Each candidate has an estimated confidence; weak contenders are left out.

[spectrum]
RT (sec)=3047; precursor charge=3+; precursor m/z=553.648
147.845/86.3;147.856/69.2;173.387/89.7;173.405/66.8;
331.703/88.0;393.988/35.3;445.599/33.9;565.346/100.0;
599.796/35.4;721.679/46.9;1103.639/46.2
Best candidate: FLLFELFSPPVPPR, weak, 60% / another sequence or form, weak, 40%
Ions assigned:
565.346  y5
331.703  y6^2+

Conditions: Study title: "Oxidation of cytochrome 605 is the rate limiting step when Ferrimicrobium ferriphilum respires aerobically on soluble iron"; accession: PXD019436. The sample material stems from Ferrimicrobium acidiphilum DSM 19497. Recorded for this sample: run type: fraction series; strain: DSM 19497; material: cells; fraction: basic reverse phase fraction 11. Enzyme used for proteolysis: trypsin. The peptide ions were fragmented by HCD; the mass spectrometer was Orbitrap Fusion.